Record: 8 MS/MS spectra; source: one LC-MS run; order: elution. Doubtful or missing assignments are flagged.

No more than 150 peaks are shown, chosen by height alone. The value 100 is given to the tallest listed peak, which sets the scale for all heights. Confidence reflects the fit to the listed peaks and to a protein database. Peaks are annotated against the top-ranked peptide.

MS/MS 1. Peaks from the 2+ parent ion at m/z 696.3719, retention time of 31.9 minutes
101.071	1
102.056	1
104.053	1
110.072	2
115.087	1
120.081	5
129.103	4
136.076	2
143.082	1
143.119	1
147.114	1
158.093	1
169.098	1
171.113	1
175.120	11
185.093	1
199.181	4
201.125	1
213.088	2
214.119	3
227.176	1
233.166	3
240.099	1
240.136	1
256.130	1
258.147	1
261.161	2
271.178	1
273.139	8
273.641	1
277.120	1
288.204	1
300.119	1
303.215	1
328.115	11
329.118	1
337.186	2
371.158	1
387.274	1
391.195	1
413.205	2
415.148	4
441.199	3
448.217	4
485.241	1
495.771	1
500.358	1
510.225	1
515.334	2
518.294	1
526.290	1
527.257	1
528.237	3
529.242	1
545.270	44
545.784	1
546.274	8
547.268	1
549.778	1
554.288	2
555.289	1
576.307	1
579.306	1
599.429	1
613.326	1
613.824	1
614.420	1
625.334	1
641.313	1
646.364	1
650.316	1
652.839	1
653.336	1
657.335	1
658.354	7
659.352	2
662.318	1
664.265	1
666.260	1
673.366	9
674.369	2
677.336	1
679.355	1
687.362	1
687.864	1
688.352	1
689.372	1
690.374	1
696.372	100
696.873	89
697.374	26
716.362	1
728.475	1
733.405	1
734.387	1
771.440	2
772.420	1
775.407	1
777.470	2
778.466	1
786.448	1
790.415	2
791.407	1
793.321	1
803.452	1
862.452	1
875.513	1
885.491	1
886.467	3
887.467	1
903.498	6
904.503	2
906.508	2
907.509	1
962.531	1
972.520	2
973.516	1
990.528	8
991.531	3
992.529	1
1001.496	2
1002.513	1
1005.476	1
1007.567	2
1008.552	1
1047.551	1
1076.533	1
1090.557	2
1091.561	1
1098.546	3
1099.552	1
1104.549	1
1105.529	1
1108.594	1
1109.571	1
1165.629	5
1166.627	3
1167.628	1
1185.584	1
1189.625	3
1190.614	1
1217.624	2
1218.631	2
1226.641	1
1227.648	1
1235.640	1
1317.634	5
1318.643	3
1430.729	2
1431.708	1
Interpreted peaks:
y1 +R: 175.120
y2 +L: 288.204
y3 +V: 387.274
y4 +I: 500.358
y5 +V: 599.429
y6 +E: 728.475
y11^2: 625.334
b2 +AA: 143.082
b3 +A: 214.119
b7: 664.265
b8 +E: 793.321
b10 +VI: 1005.476
b11 +V: 1104.549
b12 +L: 1217.624
y1-NH3: 158.093
y2-NH3: 271.178
y9-NH3: 1090.557
y9-NH3^2: 545.784
a2: 115.087
a12: 1189.625
precursor-H2O^2: 687.362
precursor-NH3^2: 687.864
precursor^2: 696.372
imm(E): 102.056
imm(M): 104.053
precursor^2 iso1: 696.873
precursor^2 iso2: 697.374
y9-NH3 iso1: 1091.561
b12 iso1: 1218.631
ID: AAAAPMEEVIVLR with a sodium ion in place of a proton (+21.982 Da); the site is not settled - 0.40

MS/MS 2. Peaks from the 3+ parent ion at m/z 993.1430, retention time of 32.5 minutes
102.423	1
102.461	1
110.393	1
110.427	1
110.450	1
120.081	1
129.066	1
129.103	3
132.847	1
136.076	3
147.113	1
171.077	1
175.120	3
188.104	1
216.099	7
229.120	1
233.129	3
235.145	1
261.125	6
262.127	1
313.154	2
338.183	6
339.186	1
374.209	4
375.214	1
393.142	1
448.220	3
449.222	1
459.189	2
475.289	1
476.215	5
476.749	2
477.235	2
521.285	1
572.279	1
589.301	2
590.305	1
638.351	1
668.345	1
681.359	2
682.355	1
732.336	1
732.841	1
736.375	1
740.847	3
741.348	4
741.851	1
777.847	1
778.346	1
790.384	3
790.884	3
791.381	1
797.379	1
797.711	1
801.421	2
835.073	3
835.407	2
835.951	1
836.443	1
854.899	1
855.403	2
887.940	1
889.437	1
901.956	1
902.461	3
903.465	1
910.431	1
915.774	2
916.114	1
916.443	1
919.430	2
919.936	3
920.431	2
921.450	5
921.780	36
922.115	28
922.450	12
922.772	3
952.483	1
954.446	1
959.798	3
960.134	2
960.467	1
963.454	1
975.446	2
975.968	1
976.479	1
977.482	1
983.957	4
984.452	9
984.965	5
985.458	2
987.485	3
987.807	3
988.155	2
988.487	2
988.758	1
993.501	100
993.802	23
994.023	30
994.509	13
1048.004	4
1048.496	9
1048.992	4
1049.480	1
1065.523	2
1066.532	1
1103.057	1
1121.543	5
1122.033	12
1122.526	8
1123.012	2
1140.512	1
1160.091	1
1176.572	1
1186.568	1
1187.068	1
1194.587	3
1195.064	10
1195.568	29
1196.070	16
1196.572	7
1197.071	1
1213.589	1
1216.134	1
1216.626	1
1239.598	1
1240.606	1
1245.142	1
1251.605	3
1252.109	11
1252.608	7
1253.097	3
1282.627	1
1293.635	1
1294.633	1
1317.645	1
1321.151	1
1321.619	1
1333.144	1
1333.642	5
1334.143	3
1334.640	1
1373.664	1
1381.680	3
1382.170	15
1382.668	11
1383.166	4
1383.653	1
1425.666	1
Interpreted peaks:
y1 +R: 175.120
y2 +Y: 338.183
y5 +ITE: 681.359
y7 +RD: 952.483
y7^2: 476.749
y12^2: 740.847
y13^2 +V: 790.384
y14^2 +E: 854.899
y15^2 +E: 919.430
y16^2 +E: 983.957
y17^2 +K: 1048.004
y18^2 +F: 1121.543
y19^2 +F: 1195.064
y20^2 +I: 1251.605
y21^2 +Y: 1333.144
y22^2 +P: 1381.680
y22^3: 921.450
b2 +TN: 216.099
b3 +P: 313.154
b4 +Y: 476.215
b5 +I: 589.301
b6 +F: 736.375
y12-NH3^2: 732.336
y15-H2O^2: 910.431
y16-NH3^2: 975.446
y19-NH3^2: 1186.568
b4-NH3: 459.189
b5-NH3: 572.279
b13-NH3^2: 797.379
b19-NH3^2: 1140.512
a2: 188.104
a4: 448.220
precursor-NH3^3: 987.485
internal PYI: 374.209
internal PYIFF: 668.345
imm(F): 120.081
imm(Y): 136.076
y2 iso1: 339.186
internal PYI iso1: 375.214
a4 iso1: 449.222
b5 iso1: 590.305
y12-NH3^2 iso1: 732.841
y12^2 iso1: 741.348
y12^2 iso2: 741.851
y13^2 iso1: 790.884
y13^2 iso2: 791.381
y14^2 iso1: 855.403
y15^2 iso1: 919.936
y15^2 iso2: 920.431
y16^2 iso1: 984.452
y17^2 iso1: 1048.496
y17^2 iso2: 1048.992
y19-NH3^2 iso1: 1187.068
ID: TNPYIFFKEEEVP[Oxidation]GGWDRDITEYR - 0.55; or TNPYIFFKEEEVPGGW[Oxidation]DRDITEYR - 0.20

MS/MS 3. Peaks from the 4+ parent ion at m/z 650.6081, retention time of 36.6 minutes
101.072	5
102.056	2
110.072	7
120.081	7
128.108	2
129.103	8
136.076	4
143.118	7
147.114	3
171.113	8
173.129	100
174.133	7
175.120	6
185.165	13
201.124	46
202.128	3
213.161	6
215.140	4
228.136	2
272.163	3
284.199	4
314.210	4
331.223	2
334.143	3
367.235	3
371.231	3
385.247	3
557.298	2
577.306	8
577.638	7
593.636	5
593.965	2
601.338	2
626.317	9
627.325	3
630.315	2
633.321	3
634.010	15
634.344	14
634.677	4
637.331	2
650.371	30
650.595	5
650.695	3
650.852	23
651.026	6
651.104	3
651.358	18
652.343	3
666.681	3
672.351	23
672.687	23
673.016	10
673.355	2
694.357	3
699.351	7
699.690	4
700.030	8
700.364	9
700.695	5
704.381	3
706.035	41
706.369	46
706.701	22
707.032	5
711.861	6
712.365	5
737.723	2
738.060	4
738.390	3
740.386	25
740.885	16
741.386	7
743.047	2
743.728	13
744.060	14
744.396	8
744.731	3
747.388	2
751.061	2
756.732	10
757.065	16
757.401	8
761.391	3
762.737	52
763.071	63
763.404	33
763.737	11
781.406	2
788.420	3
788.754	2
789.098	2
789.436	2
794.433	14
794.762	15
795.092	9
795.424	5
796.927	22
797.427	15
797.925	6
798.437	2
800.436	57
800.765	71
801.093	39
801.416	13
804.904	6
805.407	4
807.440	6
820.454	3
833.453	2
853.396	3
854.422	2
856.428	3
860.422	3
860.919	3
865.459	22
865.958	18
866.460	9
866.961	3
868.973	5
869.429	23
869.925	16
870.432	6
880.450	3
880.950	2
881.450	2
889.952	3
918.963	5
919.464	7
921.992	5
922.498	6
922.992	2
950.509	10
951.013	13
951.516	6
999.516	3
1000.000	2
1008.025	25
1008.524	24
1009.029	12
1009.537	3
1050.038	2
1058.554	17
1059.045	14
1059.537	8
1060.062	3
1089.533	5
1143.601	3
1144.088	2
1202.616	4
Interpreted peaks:
y1 +R: 175.120
y5: 626.317
y13^2: 740.386
y14^2 +L: 796.927
y15^2 +H: 865.459
y15^3: 577.306
y16^2 +L: 921.992
y17^2 +G: 950.509
y17^3: 634.010
y18^2 +N[Deamidated]: 1008.025
y18^3: 672.351
y19^2 +T: 1058.554
y19^3: 706.035
y20^3 +L: 743.728
y21^2 +G: 1143.601
y21^3: 762.737
y22^3 +L: 800.436
y23^3 +V: 833.453
b2 +TV: 201.124
b3 +L: 314.210
b4 +G: 371.231
y14-NH3^2: 788.420
y18-NH3^2: 999.516
y19-NH3^2: 1050.038
a2: 173.129
internal LG-CO: 143.118
internal LG: 171.113
internal VL-CO: 185.165
internal VL: 213.161
internal LT: 215.140
internal NL: 228.136
internal GLT: 272.163
internal LGL: 284.199
internal LGLT: 385.247
imm(H): 110.072
a2 iso1: 174.133
b2 iso1: 202.128
y15^3 iso1: 577.638
y5 iso1: 627.325
y17^3 iso1: 634.344
y17^3 iso2: 634.677
y18^3 iso1: 672.687
y18^3 iso2: 673.016
y18^3 iso3: 673.355
y19^3 iso1: 706.369
y19^3 iso2: 706.701
y19^3 iso3: 707.032
y13^2 iso1: 740.885
y13^2 iso2: 741.386
y20^3 iso1: 744.060
y20^3 iso2: 744.396
y20^3 iso3: 744.731
y21^3 iso1: 763.071
y21^3 iso2: 763.404
y21^3 iso3: 763.737
y14^2 iso1: 797.427
y14^2 iso2: 797.925
y22^3 iso1: 800.765
y22^3 iso2: 801.093
y15^2 iso1: 865.958
y15^2 iso2: 866.460
y15^2 iso3: 866.961
y16^2 iso1: 922.498
y16^2 iso2: 922.992
y17^2 iso1: 951.013
y17^2 iso2: 951.516
y18^2 iso1: 1008.524
y18^2 iso2: 1009.029
y18^2 iso3: 1009.537
ID: TVLGLTN[Deamidated]GLHLGNLNALRDWGHAR - 0.98
Calculated monoisotopic mass: 2598.3779 Da
Bonds covered: 13 of 23
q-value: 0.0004
Order not fixed by the main ion series: G12-D19, W20-A23

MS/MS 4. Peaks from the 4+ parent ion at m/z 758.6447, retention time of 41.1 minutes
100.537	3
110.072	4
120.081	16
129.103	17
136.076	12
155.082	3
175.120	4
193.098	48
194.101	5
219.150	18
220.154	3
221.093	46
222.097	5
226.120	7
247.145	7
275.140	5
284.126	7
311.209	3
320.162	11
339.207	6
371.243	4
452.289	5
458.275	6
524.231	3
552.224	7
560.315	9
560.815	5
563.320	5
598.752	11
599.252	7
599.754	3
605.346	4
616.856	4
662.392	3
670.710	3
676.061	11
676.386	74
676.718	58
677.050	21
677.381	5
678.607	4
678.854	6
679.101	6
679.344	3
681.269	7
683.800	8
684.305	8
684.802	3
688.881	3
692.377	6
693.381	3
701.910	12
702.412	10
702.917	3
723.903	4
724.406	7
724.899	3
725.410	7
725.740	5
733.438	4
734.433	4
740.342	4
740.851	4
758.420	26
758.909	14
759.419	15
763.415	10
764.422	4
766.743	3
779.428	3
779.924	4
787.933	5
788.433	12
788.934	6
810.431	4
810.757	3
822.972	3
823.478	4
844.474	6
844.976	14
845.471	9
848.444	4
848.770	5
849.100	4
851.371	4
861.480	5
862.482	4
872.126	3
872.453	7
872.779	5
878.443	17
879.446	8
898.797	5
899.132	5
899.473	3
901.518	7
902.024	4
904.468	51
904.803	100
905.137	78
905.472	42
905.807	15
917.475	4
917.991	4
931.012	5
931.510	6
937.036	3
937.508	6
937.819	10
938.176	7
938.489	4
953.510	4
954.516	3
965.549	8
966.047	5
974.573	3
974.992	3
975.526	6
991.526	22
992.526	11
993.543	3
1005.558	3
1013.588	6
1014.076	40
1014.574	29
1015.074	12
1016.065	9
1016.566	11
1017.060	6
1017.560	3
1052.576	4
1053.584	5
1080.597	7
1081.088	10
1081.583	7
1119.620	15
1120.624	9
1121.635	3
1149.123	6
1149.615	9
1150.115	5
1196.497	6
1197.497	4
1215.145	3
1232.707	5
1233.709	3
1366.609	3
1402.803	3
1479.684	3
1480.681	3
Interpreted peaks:
y1 +R: 175.120
y3 +PV: 371.243
y4 +S: 458.275
y5 +F: 605.346
y6 +S: 692.377
y7 +A: 763.415
y8 +D: 878.443
y9 +L: 991.526
y10 +K: 1119.620
y10^2: 560.315
y11 +I: 1232.707
y11^2: 616.856
y13 +GL: 1402.803
y13^2: 701.910
y15^2 +EI: 822.972
y17^2 +SE: 931.012
y19^2 +GL: 1016.065
y20^2 +E: 1080.597
y21^2 +H: 1149.123
y23^3 +DM: 848.444
y25^3 +PA: 904.468
b2 +GY: 221.093
b3 +V: 320.162
a2: 193.098
internal PAD: 284.126
internal PADMH: 552.224
internal PADMHE: 681.269
imm(H): 110.072
imm(F): 120.081
imm(Y): 136.076
a2 iso1: 194.101
b2 iso1: 222.097
y10^2 iso1: 560.815
y6 iso1: 693.381
y13^2 iso1: 702.412
y13^2 iso2: 702.917
y7 iso1: 764.422
y15^2 iso1: 823.478
y8 iso1: 879.446
y25^3 iso1: 904.803
y25^3 iso2: 905.137
y25^3 iso3: 905.472
y17^2 iso1: 931.510
y9 iso1: 992.526
y19^2 iso1: 1016.566
y19^2 iso2: 1017.060
y19^2 iso3: 1017.560
y10 iso1: 1120.624
y10 iso2: 1121.635
y21^2 iso1: 1149.615
y21^2 iso2: 1150.115
y11 iso1: 1233.709
ID: GYVPADMHEGLSEEIGLIKLDASFSPVR selected as M+1 - 0.99
Calculated monoisotopic mass: 3029.5168 Da
Bonds covered: 19 of 27
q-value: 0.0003
Order not fixed by the main ion series: G1-Y2, P4-A5, D6-M7, G10-L11, S12-E13, E14-I15, G16-L17, P26-V27

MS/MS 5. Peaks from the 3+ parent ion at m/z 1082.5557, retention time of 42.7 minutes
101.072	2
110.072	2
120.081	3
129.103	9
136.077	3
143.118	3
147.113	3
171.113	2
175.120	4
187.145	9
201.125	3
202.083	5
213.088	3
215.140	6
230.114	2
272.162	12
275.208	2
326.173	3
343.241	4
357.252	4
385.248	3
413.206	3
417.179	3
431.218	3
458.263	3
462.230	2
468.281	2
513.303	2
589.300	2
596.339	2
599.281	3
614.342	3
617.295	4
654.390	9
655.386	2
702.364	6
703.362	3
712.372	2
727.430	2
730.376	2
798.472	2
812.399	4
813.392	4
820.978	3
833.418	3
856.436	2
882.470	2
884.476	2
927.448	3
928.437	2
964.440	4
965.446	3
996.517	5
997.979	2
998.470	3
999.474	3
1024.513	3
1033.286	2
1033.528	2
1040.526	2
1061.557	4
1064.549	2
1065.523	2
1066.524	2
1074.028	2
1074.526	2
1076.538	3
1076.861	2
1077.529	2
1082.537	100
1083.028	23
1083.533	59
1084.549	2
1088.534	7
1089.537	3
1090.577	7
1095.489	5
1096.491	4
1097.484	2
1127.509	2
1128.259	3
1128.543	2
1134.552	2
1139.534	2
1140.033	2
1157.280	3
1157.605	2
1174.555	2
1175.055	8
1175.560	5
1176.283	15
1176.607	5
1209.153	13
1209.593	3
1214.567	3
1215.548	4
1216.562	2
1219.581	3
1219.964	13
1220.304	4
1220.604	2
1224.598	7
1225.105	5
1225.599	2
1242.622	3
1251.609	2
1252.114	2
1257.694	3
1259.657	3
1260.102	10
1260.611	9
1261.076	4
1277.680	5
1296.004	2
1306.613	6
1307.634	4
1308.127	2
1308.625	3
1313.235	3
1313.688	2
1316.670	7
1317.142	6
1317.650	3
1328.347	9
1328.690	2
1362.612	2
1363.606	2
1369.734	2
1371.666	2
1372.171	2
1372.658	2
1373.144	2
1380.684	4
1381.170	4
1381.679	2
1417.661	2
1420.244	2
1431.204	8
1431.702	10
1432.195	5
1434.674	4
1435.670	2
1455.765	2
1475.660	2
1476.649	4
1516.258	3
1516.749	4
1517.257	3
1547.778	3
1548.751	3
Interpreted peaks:
y1 +K: 147.113
y2 +K: 275.208
y6: 812.399
y7 +D: 927.448
y8 +A: 998.470
y9 +E: 1127.509
y10 +S: 1214.567
y12 +NF: 1475.660
y19^2: 1139.534
y20^2 +A: 1175.055
y21^2 +V: 1224.598
y22^2 +A: 1260.102
y23^2 +L: 1316.670
y24^2 +Q: 1380.684
y25^2 +T: 1431.204
y27^2 +GI: 1516.258
b2 +TL: 215.140
b3 +G: 272.162
b4 +I: 385.248
b7 +TQL: 727.430
b8 +A: 798.472
y1-H2O: 129.103
y22-NH3^2: 1251.609
y23-H2O^2: 1307.634
y24-H2O^2: 1371.666
b5-H2O: 468.281
b6-H2O: 596.339
b13-NH3^2: 654.390
a2: 187.145
a4: 357.252
precursor-H2O^3: 1076.538
imm(Q): 101.072
imm(F): 120.081
imm(Y): 136.077
y8 iso1: 999.474
y19^2 iso1: 1140.033
y20^2 iso1: 1175.560
y21^2 iso1: 1225.105
y21^2 iso2: 1225.599
y22-NH3^2 iso1: 1252.114
y22^2 iso1: 1260.611
y23-H2O^2 iso1: 1308.127
y23-H2O^2 iso2: 1308.625
y24-H2O^2 iso1: 1372.171
y25^2 iso1: 1431.702
y25^2 iso2: 1432.195
y27^2 iso1: 1516.749
y27^2 iso2: 1517.257
ID: TLGITQLAVAIN[Deamidated]KMDTVNFSEADYNEMKK - 0.50; or TLGITQLAVAINKMDTVN[Deamidated]FSEADYNEMKK - 0.20

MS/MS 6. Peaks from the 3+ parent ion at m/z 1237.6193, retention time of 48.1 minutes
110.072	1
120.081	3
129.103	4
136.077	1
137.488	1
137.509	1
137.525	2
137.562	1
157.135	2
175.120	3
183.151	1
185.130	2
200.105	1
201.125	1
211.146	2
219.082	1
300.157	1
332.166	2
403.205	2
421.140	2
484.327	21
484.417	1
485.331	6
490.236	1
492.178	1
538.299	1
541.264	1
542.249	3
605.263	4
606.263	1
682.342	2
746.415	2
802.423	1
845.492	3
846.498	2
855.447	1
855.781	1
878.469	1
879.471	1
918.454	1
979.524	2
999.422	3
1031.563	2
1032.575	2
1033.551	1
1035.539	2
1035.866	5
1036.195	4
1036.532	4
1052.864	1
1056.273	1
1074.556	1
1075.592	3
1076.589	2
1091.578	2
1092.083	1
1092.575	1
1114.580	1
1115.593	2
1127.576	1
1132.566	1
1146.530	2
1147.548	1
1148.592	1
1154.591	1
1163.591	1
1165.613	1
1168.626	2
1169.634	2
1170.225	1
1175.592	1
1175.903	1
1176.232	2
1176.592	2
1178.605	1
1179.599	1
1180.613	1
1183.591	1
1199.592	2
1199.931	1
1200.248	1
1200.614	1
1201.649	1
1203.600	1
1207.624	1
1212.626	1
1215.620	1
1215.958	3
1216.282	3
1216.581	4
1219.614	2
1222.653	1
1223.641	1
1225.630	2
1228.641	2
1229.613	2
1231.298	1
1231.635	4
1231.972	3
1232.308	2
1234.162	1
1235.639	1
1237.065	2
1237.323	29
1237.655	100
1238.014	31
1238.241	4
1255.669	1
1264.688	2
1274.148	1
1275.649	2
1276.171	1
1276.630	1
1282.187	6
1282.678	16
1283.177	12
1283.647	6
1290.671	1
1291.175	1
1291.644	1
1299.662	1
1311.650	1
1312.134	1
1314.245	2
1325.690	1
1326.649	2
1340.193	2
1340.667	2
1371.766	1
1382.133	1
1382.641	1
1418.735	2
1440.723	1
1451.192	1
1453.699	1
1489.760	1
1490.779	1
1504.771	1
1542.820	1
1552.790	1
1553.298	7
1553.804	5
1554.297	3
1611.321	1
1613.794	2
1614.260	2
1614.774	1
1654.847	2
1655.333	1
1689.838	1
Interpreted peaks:
y1 +R: 175.120
y4 +PLV: 484.327
y6 +FD: 746.415
y7 +V: 845.492
y8 +W: 1031.563
y9 +H: 1168.626
y10 +S: 1255.669
y11 +Y: 1418.735
y12 +A: 1489.760
y21^2: 1234.162
y22^2 +P: 1282.678
y23^2 +D: 1340.193
y26^2 +ESL: 1504.771
y27^2 +P: 1553.298
y30^2 +ASD: 1689.838
y31^3 +M[Oxidation]: 1175.903
y32^3 +A: 1199.592
b2 +IA: 185.130
b3 +M[Oxidation]: 332.166
b4 +A: 403.205
b5 +S: 490.236
b6 +D: 605.263
b22^2: 1146.530
y19-NH3^2: 1091.578
y21-NH3^2: 1225.630
y22-NH3^2: 1274.148
b6-CH4SO: 541.264
a2: 157.135
precursor-H2O^3: 1231.298
internal PI-CO: 183.151
internal SL: 201.125
internal PI: 211.146
internal AM[Oxidation]: 219.082
internal M[Oxidation]ASD: 421.140
internal PESLD: 542.249
imm(H): 110.072
imm(F): 120.081
imm(Y): 136.077
y4 iso1: 485.331
b6 iso1: 606.263
y7 iso1: 846.498
y8 iso1: 1032.575
y19-NH3^2 iso1: 1092.083
y9 iso1: 1169.634
y31^3 iso1: 1176.232
y32^3 iso1: 1199.931
precursor-H2O^3 iso1: 1231.635
precursor-H2O^3 iso2: 1231.972
precursor-H2O^3 iso3: 1232.308
y22^2 iso1: 1283.177
y27^2 iso1: 1553.804
y27^2 iso2: 1554.297
ID: IAM[Oxidation]ASDPESLDPHMQ[Deamidated]LSGPILAYSHWVFDPLVR selected as M+1 - 0.75; or IAM[Oxidation]ASDPESLDPHMQLSGPILAYSHWVFDPLVR selected as M+2 - 0.15

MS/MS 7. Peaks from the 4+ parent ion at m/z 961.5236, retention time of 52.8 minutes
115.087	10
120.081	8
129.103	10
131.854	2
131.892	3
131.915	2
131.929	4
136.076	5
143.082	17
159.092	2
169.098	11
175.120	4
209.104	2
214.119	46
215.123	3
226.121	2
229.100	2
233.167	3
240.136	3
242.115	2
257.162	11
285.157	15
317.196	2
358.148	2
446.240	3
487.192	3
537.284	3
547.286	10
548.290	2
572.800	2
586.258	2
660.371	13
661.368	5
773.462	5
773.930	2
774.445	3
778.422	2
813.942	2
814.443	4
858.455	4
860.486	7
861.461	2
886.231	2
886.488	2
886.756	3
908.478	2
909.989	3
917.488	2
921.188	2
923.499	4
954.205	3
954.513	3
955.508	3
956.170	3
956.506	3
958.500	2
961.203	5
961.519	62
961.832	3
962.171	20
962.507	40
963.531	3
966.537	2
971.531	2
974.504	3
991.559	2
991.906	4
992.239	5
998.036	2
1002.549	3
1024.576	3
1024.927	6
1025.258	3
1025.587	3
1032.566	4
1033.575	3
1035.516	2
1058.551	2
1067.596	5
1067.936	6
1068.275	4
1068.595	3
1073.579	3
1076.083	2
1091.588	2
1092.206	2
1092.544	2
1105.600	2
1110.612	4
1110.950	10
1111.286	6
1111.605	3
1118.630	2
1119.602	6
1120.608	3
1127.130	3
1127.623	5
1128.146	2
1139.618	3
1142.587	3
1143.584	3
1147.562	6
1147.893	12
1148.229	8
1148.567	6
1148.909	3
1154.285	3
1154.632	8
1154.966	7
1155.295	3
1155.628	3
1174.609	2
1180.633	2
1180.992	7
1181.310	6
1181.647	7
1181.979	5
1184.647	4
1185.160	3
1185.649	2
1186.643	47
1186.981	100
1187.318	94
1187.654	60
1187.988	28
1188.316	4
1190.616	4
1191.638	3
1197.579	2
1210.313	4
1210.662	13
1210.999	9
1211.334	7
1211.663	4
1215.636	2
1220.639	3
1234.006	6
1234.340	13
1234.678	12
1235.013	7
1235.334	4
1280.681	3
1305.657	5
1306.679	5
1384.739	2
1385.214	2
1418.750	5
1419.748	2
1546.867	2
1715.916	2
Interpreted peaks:
y1 +R: 175.120
y3 +AA: 317.196
y4 +E: 446.240
y5 +T: 547.286
y6 +L: 660.371
y7 +I: 773.462
y8 +S: 860.486
y10 +AT: 1032.566
y11 +S: 1119.602
y12 +A: 1190.616
y13 +D: 1305.657
y14 +L: 1418.750
y15 +K: 1546.867
y15^2: 773.930
y18^2 +NSA: 909.989
y19^2 +L: 966.537
y22^2 +QFA: 1139.618
y28^3: 991.559
y29^3 +V: 1024.576
y30^3 +E: 1067.596
y31^3 +E: 1110.612
y32^3 +M: 1154.285
y33^3 +P: 1186.643
y34^3 +A: 1210.313
y35^3 +A: 1234.006
b2 +AA: 143.082
b3 +A: 214.119
b4 +A: 285.157
b26^3: 908.478
y23-NH3^2: 1180.633
a2: 115.087
a4: 257.162
internal AP: 169.098
internal PM: 229.100
internal AAP: 240.136
internal PME: 358.148
internal PMEEV: 586.258
imm(F): 120.081
b3 iso1: 215.123
y5 iso1: 548.290
y6 iso1: 661.368
y10 iso1: 1033.575
y30^3 iso1: 1067.936
y30^3 iso2: 1068.275
y31^3 iso1: 1110.950
y31^3 iso2: 1111.286
y11 iso1: 1120.608
y33^3 iso1: 1186.981
y33^3 iso2: 1187.318
y33^3 iso3: 1187.654
y35^3 iso1: 1234.340
y35^3 iso2: 1234.678
y35^3 iso3: 1235.013
y14 iso1: 1419.748
ID: AAAAPMEEVIVLRNVQFALNSAKLDASATSILTEAAR selected as M+1 - 0.85; or AAAAPMEEVIVLRN[Deamidated]VQFALNSAKLDASATSILTEAAR - 0.10
Calculated monoisotopic mass: 3841.0408 Da
Bonds covered: 24 of 36
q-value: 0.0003
Order not fixed by the main ion series: I10-V15, Q16-A18, N20-A22, A28-T29

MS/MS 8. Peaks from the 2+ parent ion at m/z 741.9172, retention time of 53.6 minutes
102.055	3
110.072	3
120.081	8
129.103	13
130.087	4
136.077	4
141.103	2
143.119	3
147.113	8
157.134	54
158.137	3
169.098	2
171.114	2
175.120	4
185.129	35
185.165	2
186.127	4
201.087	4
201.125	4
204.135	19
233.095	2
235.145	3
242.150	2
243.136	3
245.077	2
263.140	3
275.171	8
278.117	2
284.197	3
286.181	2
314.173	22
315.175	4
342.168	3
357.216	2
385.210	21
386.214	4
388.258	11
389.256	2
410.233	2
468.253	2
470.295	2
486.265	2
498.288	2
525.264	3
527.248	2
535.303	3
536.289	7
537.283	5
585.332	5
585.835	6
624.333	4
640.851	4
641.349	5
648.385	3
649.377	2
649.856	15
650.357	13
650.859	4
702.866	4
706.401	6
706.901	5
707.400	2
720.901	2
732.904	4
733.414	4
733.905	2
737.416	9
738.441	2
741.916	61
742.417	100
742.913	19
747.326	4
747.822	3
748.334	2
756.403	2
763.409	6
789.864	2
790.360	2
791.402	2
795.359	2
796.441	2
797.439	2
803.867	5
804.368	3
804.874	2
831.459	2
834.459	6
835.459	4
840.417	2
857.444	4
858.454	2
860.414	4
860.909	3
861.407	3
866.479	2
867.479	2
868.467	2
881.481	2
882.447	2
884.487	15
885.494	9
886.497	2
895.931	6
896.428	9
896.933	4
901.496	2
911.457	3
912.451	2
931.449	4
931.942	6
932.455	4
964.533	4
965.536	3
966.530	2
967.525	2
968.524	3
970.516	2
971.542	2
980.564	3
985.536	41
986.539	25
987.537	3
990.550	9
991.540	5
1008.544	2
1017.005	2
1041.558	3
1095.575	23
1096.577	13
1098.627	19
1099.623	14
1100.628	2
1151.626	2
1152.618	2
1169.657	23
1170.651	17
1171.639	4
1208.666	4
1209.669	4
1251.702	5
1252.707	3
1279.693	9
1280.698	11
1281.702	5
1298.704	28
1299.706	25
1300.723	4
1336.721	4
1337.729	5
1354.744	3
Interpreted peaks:
y1 +K: 147.113
y2 +G: 204.135
y3 +A: 275.171
y4 +L: 388.258
y5 +D[Cation:Na]: 525.264
y6 +V: 624.333
y7 +L: 737.416
y8 +F: 884.487
y9 +T: 985.536
y10 +L: 1098.627
y11 +A: 1169.657
y11^2: 585.332
y12 +E: 1298.704
y12^2: 649.856
y13^2 +I: 706.401
b2 +AI: 185.129
b3 +E: 314.173
b4 +A: 385.210
b5 +L: 498.288
b10: 1095.575
b11 +L: 1208.666
b12 +A: 1279.693
b13 +G: 1336.721
y1-H2O: 129.103
y1-NH3: 130.087
y8-H2O: 866.479
y9-NH3: 968.524
y11-NH3: 1152.618
y12-H2O: 1280.698
y12-H2O^2: 640.851
y12-NH3^2: 641.349
a2: 157.134
a3: 286.181
a4: 357.216
a5: 470.295
a12: 1251.702
precursor-H2O^2: 732.904
precursor^2: 741.916
internal EA: 201.087
internal LAG: 242.150
internal IE: 243.136
imm(E): 102.055
imm(F): 120.081
a2 iso1: 158.137
b3 iso1: 315.175
b4 iso1: 386.214
y11^2 iso1: 585.835
y12^2 iso1: 650.357
y12^2 iso2: 650.859
y13^2 iso1: 706.901
y13^2 iso2: 707.400
precursor^2 iso1: 742.417
precursor^2 iso2: 742.913
y8 iso1: 885.494
y8 iso2: 886.497
y9 iso1: 986.539
y9 iso2: 987.537
b10 iso1: 1096.577
y10 iso1: 1099.623
y10 iso2: 1100.628
y11 iso1: 1170.651
b11 iso1: 1209.669
a12 iso1: 1252.707
y12-H2O iso1: 1281.702
y12 iso1: 1299.706
b13 iso1: 1337.729
ID: AIEALTFLVDLAGK + a sodium ion in place of a proton (+21.982 Da) (site open) - 0.90

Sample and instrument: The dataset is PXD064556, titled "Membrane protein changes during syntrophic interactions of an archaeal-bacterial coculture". Organisms in this study: Nitratidesulfovibrio vulgaris str. Hildenborough and Methanococcus maripaludis S2. The proteins were cleaved with trypsin. Instrument used: Orbitrap Exploris 480. Fragmentation used: HCD.